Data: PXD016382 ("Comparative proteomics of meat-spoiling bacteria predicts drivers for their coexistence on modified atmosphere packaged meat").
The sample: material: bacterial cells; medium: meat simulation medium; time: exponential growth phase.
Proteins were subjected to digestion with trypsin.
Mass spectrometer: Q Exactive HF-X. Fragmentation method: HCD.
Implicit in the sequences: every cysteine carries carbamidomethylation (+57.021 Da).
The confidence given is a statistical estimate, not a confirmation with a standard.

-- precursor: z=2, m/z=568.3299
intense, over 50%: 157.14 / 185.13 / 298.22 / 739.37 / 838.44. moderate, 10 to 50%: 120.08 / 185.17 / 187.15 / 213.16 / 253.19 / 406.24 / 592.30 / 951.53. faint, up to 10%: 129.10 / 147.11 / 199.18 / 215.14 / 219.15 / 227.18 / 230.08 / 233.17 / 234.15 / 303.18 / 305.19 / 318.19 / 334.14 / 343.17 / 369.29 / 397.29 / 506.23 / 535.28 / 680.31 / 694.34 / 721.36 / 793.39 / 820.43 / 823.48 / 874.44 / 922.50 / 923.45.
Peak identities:
imm. F	120.08
y1-H2O	129.10
y1	147.11
a2	157.14
b2	185.13
internal IV-CO	185.17
internal LI-CO	199.18
internal IV	213.16
internal LI	227.18
y2	234.15
b3	298.22
y3	305.19
internal FGE	334.14
a4	369.29
b4	397.29
y4	406.24
y5	535.28
y6	592.30
y7-H2O	721.36
y7	739.37
y8-H2O	820.43
y8	838.44
y9	951.53
Best candidate: ALIVFGETASK 99%
Molecular formula: C52H86N12O16
Theoretical neutral mass: 1134.6285 Da
Precursor mass error: +14.8 ppm
Explained intensity: 85%
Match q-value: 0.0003
From protein: UDP-N-acetylmuramoylalanine--D-glutamate ligase (murD, A0AAW8REG1)
Protein positions: 376-386
Taxon: Carnobacterium divergens